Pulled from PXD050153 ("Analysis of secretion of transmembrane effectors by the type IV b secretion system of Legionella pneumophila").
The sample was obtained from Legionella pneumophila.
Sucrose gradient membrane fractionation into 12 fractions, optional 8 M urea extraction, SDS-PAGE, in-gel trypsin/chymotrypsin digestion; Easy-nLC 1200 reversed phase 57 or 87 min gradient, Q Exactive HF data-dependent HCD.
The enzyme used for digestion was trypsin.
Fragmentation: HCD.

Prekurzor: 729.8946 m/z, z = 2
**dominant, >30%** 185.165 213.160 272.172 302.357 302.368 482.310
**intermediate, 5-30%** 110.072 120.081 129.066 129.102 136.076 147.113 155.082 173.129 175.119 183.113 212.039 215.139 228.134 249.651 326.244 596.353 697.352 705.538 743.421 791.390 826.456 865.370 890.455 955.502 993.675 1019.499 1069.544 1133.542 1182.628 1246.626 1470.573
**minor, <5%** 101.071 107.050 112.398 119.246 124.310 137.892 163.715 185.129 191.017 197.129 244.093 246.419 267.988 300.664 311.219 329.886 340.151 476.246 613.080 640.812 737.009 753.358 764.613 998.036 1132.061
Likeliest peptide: IVLNEM(ox)FNPIPR - very high, 99%
PTMs: oxidation on M6; Calculated monoisotopic mass: 1457.7701 Da; Mass error: +3.1 ppm; Measured neutral mass: 1457.775 Da; Order not shown by the fragments: I1-V2, P9-I10
Peaks accounted for: 120.081 imm(F); 175.119 y1; 185.165 a2; 213.160 b2; 228.134 int(LN); 244.093 int(NE); 272.172 y2; 326.244 b3; 482.310 y4; 596.353 y5; 743.421 y6; 826.456 y7-CH4SO; 890.455 y7; 955.502 y8-CH4SO; 1019.499 y8; 1069.544 y9-CH4SO; 1133.542 y9; 1182.628 y10-CH4SO; 1246.626 y10